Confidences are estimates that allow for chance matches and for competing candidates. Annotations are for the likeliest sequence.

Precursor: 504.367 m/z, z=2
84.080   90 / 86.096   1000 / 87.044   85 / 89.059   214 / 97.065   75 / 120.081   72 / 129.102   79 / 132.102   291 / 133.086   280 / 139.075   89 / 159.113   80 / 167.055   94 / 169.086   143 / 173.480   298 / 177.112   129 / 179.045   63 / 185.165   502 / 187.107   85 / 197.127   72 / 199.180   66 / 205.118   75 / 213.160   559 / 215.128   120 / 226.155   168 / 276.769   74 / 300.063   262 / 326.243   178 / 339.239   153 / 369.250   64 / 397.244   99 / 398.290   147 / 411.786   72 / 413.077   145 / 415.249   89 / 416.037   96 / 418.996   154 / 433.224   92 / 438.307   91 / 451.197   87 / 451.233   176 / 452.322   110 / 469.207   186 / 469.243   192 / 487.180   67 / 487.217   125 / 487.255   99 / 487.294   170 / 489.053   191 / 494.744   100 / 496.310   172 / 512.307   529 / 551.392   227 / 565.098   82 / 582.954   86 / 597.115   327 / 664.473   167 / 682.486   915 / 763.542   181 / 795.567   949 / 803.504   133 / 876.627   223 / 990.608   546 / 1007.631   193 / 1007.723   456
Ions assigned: 132.102 y1 +L, 682.486 y6, 795.567 y7 +L, 398.290 y7++, 213.160 b2 +VL, 326.243 b3 +L, 551.392 b5 +PK, 664.473 b6 +L, 763.542 b7 +V, 876.627 b8 +L, 185.165 a2, 1007.723 parent, 226.155 PK internal, 339.239 LPK internal, 438.307 PKLV internal, 452.322 LLPK internal, 84.080 K-NH3 immonium, 86.096 L/I immonium
Possible identities: {"VLLPKLVLL": "very strong"}
Share of listed intensity explained: 49%
Protein: Cysteine and tyrosine-rich protein 1 (CYYR1, Q96J86)
Protein positions: 12-20
Neutral mass: 1006.719 Da

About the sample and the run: The sample was taken from Homo sapiens. Conditions of this sample: run type: fraction series; strain: SK-N-MC expressing HLA-A*02:01; material: cells; health: Ewing sarcoma; treatment: untreated; extract: HLA class I peptides (bb7.2 immunoprecipitation); fraction: 9. The experiment did not involve protease digestion of the sample. MS instrument: Orbitrap Fusion.